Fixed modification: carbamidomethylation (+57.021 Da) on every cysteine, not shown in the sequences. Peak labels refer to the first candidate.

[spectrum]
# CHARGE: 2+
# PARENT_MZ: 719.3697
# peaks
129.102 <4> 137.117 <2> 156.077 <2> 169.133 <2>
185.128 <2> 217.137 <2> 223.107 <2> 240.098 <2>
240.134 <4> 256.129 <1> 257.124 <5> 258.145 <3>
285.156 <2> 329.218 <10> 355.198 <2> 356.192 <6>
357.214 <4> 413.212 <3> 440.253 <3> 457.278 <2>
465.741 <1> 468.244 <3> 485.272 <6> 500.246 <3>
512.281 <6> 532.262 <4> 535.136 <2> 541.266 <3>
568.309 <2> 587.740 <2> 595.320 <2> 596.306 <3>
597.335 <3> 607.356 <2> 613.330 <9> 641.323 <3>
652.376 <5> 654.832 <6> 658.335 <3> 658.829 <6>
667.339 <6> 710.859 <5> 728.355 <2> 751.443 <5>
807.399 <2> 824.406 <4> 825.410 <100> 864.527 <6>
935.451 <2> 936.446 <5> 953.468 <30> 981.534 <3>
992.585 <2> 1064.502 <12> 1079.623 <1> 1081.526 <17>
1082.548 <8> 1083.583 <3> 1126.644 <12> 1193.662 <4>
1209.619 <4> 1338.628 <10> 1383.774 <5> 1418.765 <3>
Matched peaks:
185.13 → y1 +R[Label:13C(6)15N(4)]
356.19 → y4 +GGG
512.28 → y6 +GV
641.32 → y7 +E
728.36 → y8 +S
825.41 → y9 +P
413.21 → y9²⁺
953.47 → y10 +Q
1081.53 → y11 +Q
541.27 → y11²⁺
258.15 → b3 +LSG
357.21 → b4 +V
485.27 → b5 +Q
613.33 → b6 +Q
1082.55 → b11
807.40 → y9-H2O
935.45 → y10-H2O
936.45 → y10-NH3
1064.50 → y11-NH3
532.26 → y11-H2O²⁺
240.13 → b3-H2O
468.24 → b5-NH3
595.32 → b6-H2O
596.31 → b6-NH3
329.22 → a4
457.28 → a5
710.86 → precursor-NH3²⁺
257.12 → internal QQ
285.16 → internal GVQ
Potential peptides:
1. LSGVQQPSEGVGGGR[Label:13C(6)15N(4)] (almost certain, 99%)
Precursor error: +0.1 ppm | Backbone bonds with an ion: 9 of 14 | Protein: Conserved oligomeric Golgi complex subunit 4 (COG4, Q9H9E3) | Protein positions: 10-24 | Taxon: Homo sapiens | Precursor neutral mass: 1436.725 Da

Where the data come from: The sample is from Homo sapiens. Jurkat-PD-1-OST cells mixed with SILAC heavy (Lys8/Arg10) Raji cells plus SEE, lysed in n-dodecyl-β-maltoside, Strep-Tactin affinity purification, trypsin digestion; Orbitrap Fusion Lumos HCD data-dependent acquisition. Recorded for this sample: strain: Jurkat T cells with heavy-labelled Raji B cells; material: PD-1-OST affinity-purified complexes from cell lysate; extract: Strep-Tactin affinity purification. The proteins were cleaved with trypsin. The peptides were measured on Orbitrap Fusion Lumos. Charge deconvolution was applied to those fragments whose charge was readable.